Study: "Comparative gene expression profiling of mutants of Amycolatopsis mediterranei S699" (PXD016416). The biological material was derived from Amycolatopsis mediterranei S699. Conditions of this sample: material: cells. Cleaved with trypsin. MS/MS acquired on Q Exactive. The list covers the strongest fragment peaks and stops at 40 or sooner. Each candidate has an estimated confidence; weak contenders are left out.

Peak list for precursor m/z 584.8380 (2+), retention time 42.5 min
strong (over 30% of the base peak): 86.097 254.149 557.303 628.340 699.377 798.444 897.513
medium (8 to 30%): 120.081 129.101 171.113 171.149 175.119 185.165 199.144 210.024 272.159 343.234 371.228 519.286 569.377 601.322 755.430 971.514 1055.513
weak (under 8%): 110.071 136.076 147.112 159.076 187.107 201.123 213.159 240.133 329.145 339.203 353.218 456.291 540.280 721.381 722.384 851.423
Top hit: ASIVVAAPVGER
Posterior probability: 0.99
Other contenders: none
Elemental formula: C51H89N15O16
Explained intensity: 79%
Taxon: Amycolatopsis mediterranei
Residues whose order the peaks leave open: A1-S2, P8-E11
Matched peaks: 86.097 [immonium L/I] | 699.377 [y7] | 798.444 [y8] | 254.149 [b3-H2O] | 628.340 [y6] | 897.513 [y9] | 557.303 [y5] | 272.159 [b3] | 171.149 [internal-VV-CO] | 371.228 [b4] | 175.119 [y1] | 199.144 [internal-VV] | 185.165 [internal-IV-CO] | 343.234 [a4] | 171.113 [internal-VA] | 540.280 [y5-NH3] | 240.133 [internal-AAP] | 353.218 [b4-H2O] | 201.123 [internal-SI] | 213.159 [internal-IV] | 339.203 [internal-VAAP] | 159.076 [b2]